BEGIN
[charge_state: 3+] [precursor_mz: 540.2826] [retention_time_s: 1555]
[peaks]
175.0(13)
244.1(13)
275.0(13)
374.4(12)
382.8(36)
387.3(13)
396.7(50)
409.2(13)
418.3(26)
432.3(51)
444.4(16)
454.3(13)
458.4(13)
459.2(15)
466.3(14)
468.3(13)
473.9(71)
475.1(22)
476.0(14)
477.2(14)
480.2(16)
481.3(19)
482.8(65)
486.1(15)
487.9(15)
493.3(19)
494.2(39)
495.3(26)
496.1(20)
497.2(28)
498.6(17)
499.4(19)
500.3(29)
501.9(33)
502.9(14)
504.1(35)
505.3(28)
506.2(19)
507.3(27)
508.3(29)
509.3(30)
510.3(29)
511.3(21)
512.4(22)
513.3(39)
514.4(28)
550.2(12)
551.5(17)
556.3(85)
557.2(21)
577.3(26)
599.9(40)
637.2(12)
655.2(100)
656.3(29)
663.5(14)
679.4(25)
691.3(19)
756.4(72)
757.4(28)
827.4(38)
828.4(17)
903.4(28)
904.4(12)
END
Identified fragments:
ion	m/z
y2	244.1
y4	459.2
y5	556.3
y7	756.4
y8	827.4
y10^2+	551.5
y11^2+	599.9
b6^2+	396.7
b7^2+	432.3
b12-H2O^2+	679.4
b8-H2O^2+ or y9-H2O^2+	473.9
b8^2+ or y9^2+	482.8
b5 or y6	655.2
y5 isotope	557.2
y7 isotope	757.4
y8 isotope	828.4
Possible identities:
- (+42.01)-SYKPHHATVPTNPK (prob. 99%)
Chemical formula: C73H111N21O21 | Precursor error: -0.2 ppm | Share of listed intensity explained: 41% | Measured neutral mass: 1617.826 Da

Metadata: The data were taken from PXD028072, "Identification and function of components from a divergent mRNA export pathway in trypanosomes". The sample was sourced from Trypanosoma cruzi Dm28c. The sample: strain: Dm28c; treatment: pull-down bait TcSub2. Digestion was done with trypsin. The data come from LTQ Orbitrap XL ETD. MS2 resolution: low (0.5 m/z tolerance).